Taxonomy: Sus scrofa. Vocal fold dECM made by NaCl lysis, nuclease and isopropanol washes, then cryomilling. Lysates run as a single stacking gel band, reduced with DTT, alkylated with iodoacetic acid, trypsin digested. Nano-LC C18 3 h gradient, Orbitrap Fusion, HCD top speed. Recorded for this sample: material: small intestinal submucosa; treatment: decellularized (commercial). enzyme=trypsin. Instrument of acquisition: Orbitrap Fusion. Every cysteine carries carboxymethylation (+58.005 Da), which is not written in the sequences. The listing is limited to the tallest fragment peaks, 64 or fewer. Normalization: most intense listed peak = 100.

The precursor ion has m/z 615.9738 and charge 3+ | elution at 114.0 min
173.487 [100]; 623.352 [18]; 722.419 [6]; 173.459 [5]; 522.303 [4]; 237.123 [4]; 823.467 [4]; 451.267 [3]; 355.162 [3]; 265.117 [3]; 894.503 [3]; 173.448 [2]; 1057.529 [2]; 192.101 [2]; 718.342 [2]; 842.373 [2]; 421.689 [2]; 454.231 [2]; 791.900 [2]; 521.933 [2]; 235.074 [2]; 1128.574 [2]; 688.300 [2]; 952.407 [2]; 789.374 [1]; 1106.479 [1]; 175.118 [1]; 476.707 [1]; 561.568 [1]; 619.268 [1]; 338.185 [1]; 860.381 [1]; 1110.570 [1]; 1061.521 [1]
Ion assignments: y1 +R 175.118 | y2 +Y 338.185 | y3 +L 451.267 | y4 +A 522.303 | y5 +T 623.352 | y6 +V 722.419 | y7 +T 823.467 | y8 +A 894.503 | y9 +M(diox) 1057.529 | y10 +A 1128.574 | b2 +YT 265.117 | b5 +PEQ 619.268 | b6 +V 718.342 | b7 +A 789.374 | b8 +M(diox) 952.407 | y10-H2O 1110.570 | b10-H2O 1106.479 | a2 237.123 | PEQ internal 355.162 | PEQV internal 454.231 | PEQVAM(diox) internal 688.300
Top hit: YTPEQVAM(diox)ATVTALYR
Probability: 90%
Modifications: dioxidation on M8 | Calculated monoisotopic mass: 1844.8978 Da | Precursor error: +0.9 ppm | Intensity explained: 35% | Bond coverage: 12 of 15 | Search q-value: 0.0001